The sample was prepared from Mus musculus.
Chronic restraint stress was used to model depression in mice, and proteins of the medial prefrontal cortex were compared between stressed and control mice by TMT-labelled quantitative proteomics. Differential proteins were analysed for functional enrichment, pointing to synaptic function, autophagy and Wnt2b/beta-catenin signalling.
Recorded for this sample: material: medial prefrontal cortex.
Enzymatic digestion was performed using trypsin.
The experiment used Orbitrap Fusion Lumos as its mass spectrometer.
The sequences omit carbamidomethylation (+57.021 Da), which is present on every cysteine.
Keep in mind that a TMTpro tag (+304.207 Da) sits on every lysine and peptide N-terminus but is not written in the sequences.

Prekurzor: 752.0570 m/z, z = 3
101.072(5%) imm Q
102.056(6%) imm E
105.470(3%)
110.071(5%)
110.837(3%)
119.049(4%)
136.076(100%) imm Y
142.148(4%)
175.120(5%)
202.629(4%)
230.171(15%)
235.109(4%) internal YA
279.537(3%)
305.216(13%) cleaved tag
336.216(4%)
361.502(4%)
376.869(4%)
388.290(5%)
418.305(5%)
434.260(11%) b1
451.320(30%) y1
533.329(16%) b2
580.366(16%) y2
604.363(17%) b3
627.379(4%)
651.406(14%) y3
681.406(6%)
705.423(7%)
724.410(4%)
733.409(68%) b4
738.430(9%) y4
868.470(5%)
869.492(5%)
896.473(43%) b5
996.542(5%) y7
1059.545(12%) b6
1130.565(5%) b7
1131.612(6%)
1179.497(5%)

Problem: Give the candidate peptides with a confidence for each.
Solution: EVAEYYAQSGNSAEK
Certainty: firm

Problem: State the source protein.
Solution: Acyl-CoA dehydrogenase family member 11 (Acad11, Q80XL6), residues 399 to 413.